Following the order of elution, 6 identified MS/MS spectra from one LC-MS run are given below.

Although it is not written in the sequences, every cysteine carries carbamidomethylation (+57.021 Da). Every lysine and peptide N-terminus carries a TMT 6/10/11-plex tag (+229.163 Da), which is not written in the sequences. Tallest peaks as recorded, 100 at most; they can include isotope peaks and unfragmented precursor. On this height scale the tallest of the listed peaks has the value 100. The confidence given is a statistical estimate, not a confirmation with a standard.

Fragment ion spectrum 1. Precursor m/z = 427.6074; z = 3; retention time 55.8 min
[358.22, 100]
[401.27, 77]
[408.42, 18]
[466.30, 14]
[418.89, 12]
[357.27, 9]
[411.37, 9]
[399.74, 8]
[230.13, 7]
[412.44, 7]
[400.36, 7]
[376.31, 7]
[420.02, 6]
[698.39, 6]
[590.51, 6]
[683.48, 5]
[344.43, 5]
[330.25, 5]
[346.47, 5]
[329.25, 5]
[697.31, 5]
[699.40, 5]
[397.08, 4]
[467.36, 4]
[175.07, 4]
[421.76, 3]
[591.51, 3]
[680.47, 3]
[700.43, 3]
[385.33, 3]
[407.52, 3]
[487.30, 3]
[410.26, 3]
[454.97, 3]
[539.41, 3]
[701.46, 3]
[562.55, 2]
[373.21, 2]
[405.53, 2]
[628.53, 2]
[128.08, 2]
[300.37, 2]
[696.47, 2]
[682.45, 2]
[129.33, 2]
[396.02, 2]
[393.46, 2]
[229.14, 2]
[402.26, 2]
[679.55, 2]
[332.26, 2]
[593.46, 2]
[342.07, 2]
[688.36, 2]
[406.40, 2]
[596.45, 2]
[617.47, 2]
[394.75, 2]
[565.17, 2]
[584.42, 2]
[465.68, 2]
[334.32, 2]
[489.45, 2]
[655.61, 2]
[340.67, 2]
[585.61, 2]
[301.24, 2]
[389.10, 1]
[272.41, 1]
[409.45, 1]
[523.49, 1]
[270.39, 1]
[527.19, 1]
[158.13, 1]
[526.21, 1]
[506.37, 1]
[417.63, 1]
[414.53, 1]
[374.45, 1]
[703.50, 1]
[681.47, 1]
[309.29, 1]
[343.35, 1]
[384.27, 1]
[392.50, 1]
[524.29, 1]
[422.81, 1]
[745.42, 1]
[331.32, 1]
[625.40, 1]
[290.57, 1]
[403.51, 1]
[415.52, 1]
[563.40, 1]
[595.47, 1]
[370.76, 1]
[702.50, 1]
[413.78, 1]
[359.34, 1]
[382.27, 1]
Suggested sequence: VHPQTIK - 90%
Intensity explained: 32%
Explained peaks:
329.25	b1
358.22	y1-18
359.34	y1-18 M+1
376.31	y1
408.42	y5^2
466.30	b2
467.36	b2 M+1
590.51	y3

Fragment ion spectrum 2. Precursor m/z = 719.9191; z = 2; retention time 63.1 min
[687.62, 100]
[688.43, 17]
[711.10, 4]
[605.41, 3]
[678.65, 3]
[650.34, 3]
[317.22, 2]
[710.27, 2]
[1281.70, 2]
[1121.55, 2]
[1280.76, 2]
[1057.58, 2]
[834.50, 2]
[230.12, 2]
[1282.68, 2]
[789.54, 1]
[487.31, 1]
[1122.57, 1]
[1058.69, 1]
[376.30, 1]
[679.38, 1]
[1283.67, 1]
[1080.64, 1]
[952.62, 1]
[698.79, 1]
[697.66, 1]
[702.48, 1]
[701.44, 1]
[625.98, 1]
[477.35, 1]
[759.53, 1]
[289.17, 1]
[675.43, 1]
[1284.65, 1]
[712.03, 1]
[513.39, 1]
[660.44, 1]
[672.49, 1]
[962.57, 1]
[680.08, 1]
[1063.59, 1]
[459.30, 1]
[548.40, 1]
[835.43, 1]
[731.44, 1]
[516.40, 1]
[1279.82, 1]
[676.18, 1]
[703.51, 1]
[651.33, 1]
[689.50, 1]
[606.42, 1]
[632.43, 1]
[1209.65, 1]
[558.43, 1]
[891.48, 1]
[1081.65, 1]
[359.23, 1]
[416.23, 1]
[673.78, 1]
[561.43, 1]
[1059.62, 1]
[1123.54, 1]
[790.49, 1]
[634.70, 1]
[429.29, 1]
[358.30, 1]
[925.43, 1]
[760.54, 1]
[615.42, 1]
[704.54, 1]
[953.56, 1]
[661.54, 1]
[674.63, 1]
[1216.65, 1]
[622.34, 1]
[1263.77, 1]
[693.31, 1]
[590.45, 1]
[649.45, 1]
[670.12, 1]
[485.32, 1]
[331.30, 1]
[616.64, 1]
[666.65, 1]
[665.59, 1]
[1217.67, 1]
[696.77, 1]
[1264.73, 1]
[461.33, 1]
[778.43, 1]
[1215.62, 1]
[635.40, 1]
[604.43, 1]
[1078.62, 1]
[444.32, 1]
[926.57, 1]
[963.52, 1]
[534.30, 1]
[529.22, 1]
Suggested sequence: EGAYALGATK - 90%
Intensity explained: 5%
Explained peaks:
605.41	y4
606.42	y4 M+1
650.34	b4
651.33	b4 M+1
711.10	prec-18^2

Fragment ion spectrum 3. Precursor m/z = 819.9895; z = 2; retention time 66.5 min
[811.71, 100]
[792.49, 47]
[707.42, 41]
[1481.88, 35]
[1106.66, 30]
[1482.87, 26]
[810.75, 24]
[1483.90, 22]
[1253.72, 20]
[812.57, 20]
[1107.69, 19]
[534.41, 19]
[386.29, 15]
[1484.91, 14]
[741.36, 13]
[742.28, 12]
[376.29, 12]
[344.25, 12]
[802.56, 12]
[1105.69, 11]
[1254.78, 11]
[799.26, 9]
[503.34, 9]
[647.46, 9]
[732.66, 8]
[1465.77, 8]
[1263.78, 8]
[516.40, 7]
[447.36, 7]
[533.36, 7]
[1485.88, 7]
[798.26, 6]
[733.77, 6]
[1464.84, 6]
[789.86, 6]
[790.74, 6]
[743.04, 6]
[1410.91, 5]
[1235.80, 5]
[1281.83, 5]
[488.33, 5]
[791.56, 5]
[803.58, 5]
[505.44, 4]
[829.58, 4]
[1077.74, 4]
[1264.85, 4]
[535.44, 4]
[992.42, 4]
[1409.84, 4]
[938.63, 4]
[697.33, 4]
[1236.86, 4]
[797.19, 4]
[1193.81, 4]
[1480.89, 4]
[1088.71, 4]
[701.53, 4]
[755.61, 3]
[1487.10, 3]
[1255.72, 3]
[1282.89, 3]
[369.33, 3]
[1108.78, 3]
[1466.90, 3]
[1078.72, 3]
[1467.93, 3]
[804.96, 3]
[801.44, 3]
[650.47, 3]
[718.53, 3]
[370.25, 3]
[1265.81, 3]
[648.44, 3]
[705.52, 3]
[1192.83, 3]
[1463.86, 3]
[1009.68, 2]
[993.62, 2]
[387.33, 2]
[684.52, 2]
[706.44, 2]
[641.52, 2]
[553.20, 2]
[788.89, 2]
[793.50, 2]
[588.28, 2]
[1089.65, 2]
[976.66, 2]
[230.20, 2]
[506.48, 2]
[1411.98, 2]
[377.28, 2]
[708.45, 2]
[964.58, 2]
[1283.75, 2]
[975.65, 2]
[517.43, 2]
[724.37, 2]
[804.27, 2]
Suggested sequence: RFPAQYLSAK - 99%
Intensity explained: 30%
Explained peaks:
376.29	y1
377.28	y1 M+1
386.29	b1
387.33	b1 M+1
447.36	y2
533.36	b2
534.41	y3
535.44	y3 M+1
647.46	y4
648.44	y4 M+1
684.52	b4-17
701.53	b4
792.49	y5-18
829.58	b5
938.63	y6
1009.68	y7
1105.69	b7
1106.66	y8
1107.69	y8 M+1
1192.83	b8
1253.72	y9
1254.78	y9 M+1
1263.78	b9
1264.85	b9 M+1

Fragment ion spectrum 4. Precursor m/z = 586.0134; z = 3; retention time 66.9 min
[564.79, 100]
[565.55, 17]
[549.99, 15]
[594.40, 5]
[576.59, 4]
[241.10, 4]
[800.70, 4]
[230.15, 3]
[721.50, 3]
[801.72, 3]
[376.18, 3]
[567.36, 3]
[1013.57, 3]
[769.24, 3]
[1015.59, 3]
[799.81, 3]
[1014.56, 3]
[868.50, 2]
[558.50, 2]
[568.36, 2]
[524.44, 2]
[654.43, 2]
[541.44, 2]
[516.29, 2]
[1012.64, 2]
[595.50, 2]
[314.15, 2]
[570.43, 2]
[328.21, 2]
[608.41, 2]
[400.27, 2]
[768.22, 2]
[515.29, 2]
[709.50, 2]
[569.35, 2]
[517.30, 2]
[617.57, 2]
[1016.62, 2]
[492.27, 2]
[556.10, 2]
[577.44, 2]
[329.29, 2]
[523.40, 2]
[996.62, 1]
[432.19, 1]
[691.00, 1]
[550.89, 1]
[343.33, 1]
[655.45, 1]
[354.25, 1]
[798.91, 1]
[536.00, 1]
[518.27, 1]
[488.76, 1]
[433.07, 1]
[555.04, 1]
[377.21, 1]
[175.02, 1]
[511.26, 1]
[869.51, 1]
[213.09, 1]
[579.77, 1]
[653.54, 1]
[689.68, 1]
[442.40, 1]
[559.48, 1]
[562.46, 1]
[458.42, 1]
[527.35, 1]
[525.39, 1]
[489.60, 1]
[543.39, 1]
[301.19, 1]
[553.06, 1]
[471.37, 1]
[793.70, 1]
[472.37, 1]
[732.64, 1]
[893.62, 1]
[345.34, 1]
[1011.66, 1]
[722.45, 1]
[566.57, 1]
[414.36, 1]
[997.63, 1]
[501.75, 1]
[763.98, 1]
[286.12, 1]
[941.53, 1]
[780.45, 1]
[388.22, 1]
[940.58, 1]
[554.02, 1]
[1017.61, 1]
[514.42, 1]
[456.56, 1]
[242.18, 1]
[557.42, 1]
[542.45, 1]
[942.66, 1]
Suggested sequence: M[Oxidation]KELADAFK - 90%
Intensity explained: 4%
Explained peaks:
376.18	y1
524.44	b5^2
594.40	y3
595.50	y3 M+1

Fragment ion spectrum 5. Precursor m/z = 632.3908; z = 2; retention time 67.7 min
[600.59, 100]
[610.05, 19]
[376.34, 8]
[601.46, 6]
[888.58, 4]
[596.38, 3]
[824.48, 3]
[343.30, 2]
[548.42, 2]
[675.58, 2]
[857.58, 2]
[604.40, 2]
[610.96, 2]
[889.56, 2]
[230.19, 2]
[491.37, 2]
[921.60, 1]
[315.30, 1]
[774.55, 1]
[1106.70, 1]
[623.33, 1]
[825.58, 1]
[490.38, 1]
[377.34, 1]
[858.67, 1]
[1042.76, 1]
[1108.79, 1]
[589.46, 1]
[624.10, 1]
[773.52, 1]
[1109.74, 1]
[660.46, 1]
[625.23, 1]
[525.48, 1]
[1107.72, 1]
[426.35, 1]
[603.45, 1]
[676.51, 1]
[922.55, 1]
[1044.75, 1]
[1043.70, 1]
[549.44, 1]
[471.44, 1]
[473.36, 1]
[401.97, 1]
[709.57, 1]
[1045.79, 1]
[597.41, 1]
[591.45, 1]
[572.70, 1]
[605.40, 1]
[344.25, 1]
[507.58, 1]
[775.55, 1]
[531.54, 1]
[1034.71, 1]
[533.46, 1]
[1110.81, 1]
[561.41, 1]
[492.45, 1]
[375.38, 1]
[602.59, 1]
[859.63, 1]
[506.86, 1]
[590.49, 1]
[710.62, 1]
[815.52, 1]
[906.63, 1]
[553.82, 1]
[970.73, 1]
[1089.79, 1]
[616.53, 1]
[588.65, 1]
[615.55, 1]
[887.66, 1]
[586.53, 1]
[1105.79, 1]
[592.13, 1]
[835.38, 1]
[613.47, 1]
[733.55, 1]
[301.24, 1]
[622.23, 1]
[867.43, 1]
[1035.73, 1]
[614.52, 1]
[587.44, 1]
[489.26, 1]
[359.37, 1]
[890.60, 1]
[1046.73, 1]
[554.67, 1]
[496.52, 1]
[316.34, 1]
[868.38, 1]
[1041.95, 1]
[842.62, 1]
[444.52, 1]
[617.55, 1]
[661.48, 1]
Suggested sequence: IM[Oxidation]VAIDK - 90%
Intensity explained: 8%
Explained peaks:
343.30	b1
376.34	y1
377.34	y1 M+1
888.58	b6
889.56	b6 M+1

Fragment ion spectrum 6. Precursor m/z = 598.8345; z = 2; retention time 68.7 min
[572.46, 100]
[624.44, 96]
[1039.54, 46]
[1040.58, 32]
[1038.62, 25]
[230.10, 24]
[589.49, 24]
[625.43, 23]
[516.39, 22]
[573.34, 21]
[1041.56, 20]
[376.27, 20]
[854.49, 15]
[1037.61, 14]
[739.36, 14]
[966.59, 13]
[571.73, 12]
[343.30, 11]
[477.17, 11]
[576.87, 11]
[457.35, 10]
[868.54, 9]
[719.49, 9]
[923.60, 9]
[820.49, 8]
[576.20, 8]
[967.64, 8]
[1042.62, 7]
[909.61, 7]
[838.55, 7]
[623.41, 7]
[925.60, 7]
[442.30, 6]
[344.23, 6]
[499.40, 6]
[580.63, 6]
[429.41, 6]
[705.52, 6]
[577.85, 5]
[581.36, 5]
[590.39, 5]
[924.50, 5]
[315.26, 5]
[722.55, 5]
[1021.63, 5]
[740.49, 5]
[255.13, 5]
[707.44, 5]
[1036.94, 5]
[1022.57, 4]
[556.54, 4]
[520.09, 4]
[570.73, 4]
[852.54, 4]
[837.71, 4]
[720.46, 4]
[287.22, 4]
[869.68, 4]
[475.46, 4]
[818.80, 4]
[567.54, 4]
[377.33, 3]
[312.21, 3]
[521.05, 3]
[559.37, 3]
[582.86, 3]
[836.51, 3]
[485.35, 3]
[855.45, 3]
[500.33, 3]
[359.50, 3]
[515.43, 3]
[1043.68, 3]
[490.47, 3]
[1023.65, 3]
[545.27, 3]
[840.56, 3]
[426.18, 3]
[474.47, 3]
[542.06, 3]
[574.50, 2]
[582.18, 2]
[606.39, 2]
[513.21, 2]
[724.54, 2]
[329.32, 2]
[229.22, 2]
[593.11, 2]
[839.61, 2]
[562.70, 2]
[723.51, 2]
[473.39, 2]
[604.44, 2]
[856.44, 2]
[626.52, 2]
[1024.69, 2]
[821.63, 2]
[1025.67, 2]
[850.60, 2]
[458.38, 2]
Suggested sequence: IFNTYGPR - 90%
Intensity explained: 10%
Explained peaks:
312.21	y3-17
315.26	a1
329.32	y3
343.30	b1
490.47	b2
576.20	y5-17 or a3
604.44	b3
705.52	b4
707.44	y6
836.51	y7-18
850.60	b5-18
854.49	y7
855.45	y7 M+1
868.54	b5
869.68	b5 M+1
925.60	b6

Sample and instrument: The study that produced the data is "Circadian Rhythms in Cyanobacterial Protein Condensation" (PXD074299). Sample origin: Synechococcus elongatus PCC 7942 = FACHB-805. The sample: strain: PCC 7942; time: dusk; extract: insoluble pellet fraction. The sample was digested using trypsin. Tandem mass spectra were obtained on Orbitrap Fusion Lumos by means of CID fragmentation. Fragment masses are of low resolution, good to about 0.5 m/z.